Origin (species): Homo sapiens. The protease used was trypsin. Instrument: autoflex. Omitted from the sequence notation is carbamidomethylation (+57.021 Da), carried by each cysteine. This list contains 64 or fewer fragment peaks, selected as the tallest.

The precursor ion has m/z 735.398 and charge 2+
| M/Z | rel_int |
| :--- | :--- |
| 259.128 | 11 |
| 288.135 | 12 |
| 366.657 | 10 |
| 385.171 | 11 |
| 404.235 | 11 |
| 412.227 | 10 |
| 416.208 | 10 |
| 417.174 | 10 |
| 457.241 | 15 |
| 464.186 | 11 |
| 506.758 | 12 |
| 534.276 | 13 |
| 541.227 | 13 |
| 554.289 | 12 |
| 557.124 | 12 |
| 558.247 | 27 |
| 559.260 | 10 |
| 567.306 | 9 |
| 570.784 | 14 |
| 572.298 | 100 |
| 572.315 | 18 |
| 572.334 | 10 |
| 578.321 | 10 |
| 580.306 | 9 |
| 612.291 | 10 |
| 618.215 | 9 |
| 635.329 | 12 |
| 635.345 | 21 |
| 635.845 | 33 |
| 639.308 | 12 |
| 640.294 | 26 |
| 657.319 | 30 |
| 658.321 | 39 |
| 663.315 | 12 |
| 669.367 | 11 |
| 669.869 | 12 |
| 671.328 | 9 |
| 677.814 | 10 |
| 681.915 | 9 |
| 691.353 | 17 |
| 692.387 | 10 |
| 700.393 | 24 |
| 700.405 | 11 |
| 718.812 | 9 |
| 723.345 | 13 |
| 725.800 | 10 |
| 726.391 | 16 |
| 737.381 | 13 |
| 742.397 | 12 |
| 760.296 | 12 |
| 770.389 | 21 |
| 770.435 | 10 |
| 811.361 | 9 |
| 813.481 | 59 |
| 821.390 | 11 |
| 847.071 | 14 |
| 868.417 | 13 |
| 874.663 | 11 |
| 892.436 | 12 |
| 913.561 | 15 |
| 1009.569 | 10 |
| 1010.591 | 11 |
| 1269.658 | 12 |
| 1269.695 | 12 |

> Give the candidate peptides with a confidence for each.
SLNENVLKPAQEK
ID confidence: very high

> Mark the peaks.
{"y2-17": 259.128, "y4-18": 457.241, "b5-17": 541.227, "y5-18": 554.289, "b5": 558.247, "y5": 572.298, "y10^2": 578.321, "y11^2": 635.345, "b6-18": 639.308, "b6-17": 640.294, "b6": 657.319, "y6": 700.393, "prec-18^2": 726.391, "b7": 770.389, "y7": 813.481, "y9-17": 1009.569, "y11": 1269.695}

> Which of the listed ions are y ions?
y5, y6, y7, y10 and y11.

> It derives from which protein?
ADP-ribosylation factor GTPase-activating protein 1 (ARFGAP1, Q8N6T3), residues 246 to 258.

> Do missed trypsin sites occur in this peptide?
There are none.

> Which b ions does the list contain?
b5, b6 and b7.